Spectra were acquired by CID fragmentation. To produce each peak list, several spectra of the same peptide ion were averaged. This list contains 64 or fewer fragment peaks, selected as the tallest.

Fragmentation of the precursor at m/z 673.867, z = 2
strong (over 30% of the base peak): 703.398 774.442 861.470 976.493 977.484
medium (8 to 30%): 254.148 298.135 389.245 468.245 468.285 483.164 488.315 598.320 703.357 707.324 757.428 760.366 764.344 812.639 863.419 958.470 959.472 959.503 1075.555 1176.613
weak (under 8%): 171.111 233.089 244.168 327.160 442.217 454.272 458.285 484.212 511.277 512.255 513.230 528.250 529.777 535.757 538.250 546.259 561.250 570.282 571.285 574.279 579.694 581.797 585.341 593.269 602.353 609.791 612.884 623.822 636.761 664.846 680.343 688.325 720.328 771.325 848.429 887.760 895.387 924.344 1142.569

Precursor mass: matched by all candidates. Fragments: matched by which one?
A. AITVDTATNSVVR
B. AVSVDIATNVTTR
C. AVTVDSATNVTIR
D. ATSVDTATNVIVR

C

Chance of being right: 0.99
Fragment ions: 171.111 is b_2, 244.168 is a_3, 254.148 is b_3-H2O, 389.245 is y_3, 468.245 is b_5-H2O, 488.315 is y_4, 529.777 is y_10-NH3 2+, 602.353 is y_5, 664.846 is p-H2O 2+, 703.398 is y_6, 774.442 is y_7, 861.470 is y_8, 958.470 is b_10, 959.472 is y_9-NH3, 976.493 is y_9, 977.484 is y_9 isotope, 1075.555 is y_10, 1176.613 is y_11